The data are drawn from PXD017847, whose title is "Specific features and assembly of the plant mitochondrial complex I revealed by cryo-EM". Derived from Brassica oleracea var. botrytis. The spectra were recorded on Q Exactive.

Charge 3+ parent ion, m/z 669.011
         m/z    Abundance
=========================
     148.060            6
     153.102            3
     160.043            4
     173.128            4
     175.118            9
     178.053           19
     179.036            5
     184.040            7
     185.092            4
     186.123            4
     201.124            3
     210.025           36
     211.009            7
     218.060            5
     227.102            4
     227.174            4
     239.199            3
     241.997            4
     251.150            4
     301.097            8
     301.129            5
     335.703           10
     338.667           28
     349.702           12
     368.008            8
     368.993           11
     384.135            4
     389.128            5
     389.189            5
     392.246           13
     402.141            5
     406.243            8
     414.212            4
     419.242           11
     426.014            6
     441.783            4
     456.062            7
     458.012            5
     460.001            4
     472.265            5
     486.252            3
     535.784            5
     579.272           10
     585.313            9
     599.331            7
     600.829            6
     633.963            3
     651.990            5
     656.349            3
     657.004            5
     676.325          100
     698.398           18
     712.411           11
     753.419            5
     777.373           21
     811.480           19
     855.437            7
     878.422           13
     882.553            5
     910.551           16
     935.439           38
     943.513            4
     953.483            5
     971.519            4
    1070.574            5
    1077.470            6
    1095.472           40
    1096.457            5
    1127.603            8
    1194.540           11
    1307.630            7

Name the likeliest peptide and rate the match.
- VGKYHLLVC[+57.0215]GTTPC[+57.0215]MIR	0.99

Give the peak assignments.
y1 at 175.12; GK internal at 186.12; C[+57.0215]G internal at 218.06; LL internal at 227.17; HL internal at 251.15; YH internal at 301.13; y5 2+ at 338.67; b6 2+ at 349.70; PC[+57.0215]M internal at 389.13; y6 2+ at 389.19; b7 2+ at 406.24; YHL internal at 414.21; y3 at 419.24; GKYH internal at 486.25; y4 at 579.27; b5 at 585.31; b12-H2O 2+ at 656.35; y5 at 676.33; b6 at 698.40; y6 at 777.37; b7 at 811.48; y7 at 878.42; a8 at 882.55; b8 at 910.55; y8 at 935.44; y16 2+ at 953.48; b9 at 1070.57; y9-H2O at 1077.47; y9 at 1095.47; b10 at 1127.60; y10 at 1194.54; y11 at 1307.63

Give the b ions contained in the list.
b5, b6, b7, b8, b9 and b10.

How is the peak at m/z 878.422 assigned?
The peak at m/z 878.422 belongs to y7, i.e. the last 7 residues (TTPCMIR), charge 1+.

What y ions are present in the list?
y1, y3, y4, y5, y6, y7, y8, y9, y10, y11 and y16.